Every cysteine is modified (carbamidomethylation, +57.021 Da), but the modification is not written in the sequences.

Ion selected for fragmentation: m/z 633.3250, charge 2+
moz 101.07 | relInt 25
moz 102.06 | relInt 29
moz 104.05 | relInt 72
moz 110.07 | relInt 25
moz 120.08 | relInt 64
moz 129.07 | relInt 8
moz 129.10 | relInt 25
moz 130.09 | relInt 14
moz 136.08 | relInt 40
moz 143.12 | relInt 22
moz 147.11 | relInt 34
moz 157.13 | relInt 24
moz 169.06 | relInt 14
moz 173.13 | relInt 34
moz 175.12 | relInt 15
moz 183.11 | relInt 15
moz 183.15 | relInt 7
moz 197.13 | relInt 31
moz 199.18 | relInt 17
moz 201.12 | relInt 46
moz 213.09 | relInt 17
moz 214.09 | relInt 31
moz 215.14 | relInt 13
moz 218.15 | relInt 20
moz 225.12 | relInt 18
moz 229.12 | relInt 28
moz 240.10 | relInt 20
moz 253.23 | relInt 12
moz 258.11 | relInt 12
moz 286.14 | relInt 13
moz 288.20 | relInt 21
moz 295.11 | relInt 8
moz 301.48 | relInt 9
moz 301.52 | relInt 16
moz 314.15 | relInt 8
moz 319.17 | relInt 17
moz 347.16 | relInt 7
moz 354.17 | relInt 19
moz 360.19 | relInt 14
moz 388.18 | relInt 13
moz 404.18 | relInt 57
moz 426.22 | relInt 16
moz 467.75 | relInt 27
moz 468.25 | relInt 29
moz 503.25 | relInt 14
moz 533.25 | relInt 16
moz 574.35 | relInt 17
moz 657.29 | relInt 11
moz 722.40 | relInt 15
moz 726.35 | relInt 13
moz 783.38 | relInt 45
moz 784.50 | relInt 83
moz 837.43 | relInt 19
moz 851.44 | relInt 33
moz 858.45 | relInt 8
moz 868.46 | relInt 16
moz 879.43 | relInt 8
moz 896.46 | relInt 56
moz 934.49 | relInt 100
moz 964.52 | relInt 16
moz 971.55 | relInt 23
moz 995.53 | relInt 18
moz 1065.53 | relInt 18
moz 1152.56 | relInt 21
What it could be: {"ISMPDFDLSLK": 0.99}
Mods: none | Formula: C57H92N12O18S | Monoisotopic mass: 1264.6373 Da | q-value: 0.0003 | Order not shown by the fragments: F6-L10
Fragment annotation: immonium M at 104.05; immonium F at 120.08; y1-H2O at 129.10; y1-NH3 at 130.09; y1 at 147.11; a2 at 173.13; b2-H2O at 183.11; b2 at 201.12; b3-H2O at 314.15; y8++ at 467.75; y8++ isotope at 468.25; y6 at 722.40; y7 at 837.43; y8 at 934.49; y9 at 1065.53; y10 at 1152.56

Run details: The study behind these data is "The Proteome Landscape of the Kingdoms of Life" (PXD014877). Recorded for this sample: organism: Gallus gallus; fraction: high-pH fraction 7. For digestion, trypsin was used. Peptides were fragmented with HCD and the spectra were recorded on Q Exactive.